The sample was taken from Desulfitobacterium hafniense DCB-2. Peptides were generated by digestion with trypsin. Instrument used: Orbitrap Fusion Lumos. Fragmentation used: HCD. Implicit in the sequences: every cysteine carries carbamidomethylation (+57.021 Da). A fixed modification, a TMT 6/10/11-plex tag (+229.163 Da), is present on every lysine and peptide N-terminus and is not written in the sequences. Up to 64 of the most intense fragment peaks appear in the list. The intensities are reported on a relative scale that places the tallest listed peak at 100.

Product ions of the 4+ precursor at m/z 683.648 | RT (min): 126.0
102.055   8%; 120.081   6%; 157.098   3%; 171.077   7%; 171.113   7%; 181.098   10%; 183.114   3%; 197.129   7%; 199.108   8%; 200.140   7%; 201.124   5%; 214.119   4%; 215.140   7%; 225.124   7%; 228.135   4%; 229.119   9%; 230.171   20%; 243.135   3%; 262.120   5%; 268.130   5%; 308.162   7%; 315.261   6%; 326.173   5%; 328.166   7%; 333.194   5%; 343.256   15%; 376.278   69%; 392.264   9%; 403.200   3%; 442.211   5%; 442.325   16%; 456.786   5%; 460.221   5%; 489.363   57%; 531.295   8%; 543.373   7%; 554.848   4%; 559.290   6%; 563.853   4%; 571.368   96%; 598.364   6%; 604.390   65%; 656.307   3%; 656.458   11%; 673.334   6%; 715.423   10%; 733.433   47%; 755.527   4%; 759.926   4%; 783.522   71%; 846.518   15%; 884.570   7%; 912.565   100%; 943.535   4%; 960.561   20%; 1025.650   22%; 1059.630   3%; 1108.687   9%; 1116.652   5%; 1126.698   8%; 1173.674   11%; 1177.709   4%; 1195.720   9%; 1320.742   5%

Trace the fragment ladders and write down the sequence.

For precursor m/z 683.648 and charge 4+: neutral mass 2730.563 Da.

y series from the C-terminal end, starting value H2O + H+ (19.018):
y1 376.278: +357.260 = K(+229.16)
y2 489.363: +113.085 = L/I
y3 604.390: +115.027 = D
y4 733.433: +129.043 = E
y5 846.518: +113.085 = L/I
y6 960.561: +114.043 = N
y7 1059.630: +99.069 = V
y8 1116.652: +57.022 = G
y9 1173.674: +57.022 = G
y10 1320.742: +147.068 = F
From the last y ion to the whole peptide (MH+): 1410.83 = residues left unassigned

b series read N-terminus first; origin at a proton (1.007):
b1 343.256: +342.249 = L/I with the terminal +229.16
b2 442.325: +99.069 = V
b3 571.368: +129.043 = E
b5 783.522: +212.154 = a gap that may be L/I + V (this step gives no order)
b6 912.565: +129.043 = E
b7 1025.650: +113.085 = L/I
b8 1126.698: +101.048 = T

The complement of y 1320.742 lies 285.14 from b 1126.698: a gap that may be E + R, or V + W (this step gives no order)

Reading, N- to C-terminus: LVE<212.154>ELT<285.14>FGGVNLEDLK (unresolved stretches are given as masses). L is written for L/I.

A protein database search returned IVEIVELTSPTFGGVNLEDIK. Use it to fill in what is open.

212.154 Da is IV, whose residues add up to 212.152.
285.14 Da is SPT, whose residues add up to 285.132.
Calculated mass 2730.546 Da; observed 2730.563 Da.

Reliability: 0.99
Fragment assignments: b6 912.565, b3 571.368, b5 783.522, y1 376.278, y3 604.390, y2 489.363, y4 733.433, b7 1025.650, y6 960.561, tag ion 230.171, b2 442.325, y5 846.518, b1 343.256, y9 1173.674, PT-H2O internal 181.098, y4-H2O 715.423, b9-H2O 1195.720, VE internal 229.119, b8-H2O 1108.687, PT internal 199.108, imm. E 102.055, b8 1126.698, LT internal 215.140, a3 543.373, EI-H2O internal 225.124, LT-H2O internal 197.129, GGVN internal 328.166, a6 884.570, NL-CO internal 200.140, PT-CO internal 171.113, a1 315.261, imm. F 120.081, PTFGGV internal 559.290, y8 1116.652, FGG internal 262.120, VE-CO internal 201.124, y10 1320.742, PTFGG internal 460.221, NL internal 228.135, VN internal 214.119, a5 755.527, y6-NH3 943.535, y12++ 759.926, y7 1059.630, EI internal 243.135, GV internal 157.098, PTFG internal 403.200